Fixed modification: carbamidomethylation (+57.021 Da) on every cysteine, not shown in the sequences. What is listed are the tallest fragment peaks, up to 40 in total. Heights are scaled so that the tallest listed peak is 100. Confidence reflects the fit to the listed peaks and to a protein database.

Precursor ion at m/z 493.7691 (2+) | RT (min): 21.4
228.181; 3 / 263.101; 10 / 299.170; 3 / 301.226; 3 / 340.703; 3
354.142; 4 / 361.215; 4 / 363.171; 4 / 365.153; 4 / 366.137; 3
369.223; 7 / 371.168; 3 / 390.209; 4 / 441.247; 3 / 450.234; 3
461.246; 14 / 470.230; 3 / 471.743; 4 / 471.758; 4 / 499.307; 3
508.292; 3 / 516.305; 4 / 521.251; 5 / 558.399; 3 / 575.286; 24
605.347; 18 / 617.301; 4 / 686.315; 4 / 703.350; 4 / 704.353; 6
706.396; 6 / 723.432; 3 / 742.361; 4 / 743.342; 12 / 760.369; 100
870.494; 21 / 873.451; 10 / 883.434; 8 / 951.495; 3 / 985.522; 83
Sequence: LIGQNAASGR
ID confidence: fair
Could also be: LLGQNAASGR, speculative
The sequence fits with Ile and with Leu.
Observed mass: 985.524 Da
Peak assignments (best match):
390.209: y4
461.246: y5
575.286: y6
703.350: y7
760.369: y8
873.451: y9
686.315: y7-NH3
742.361: y8-H2O
743.342: y8-NH3
508.292: b5-H2O
299.170: int. IGQ
371.168: int. GQNA

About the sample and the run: The sample analysed here came from Caulobacter vibrioides NA1000. Protease for the digest: trypsin. Instrument used: timsTOF Pro.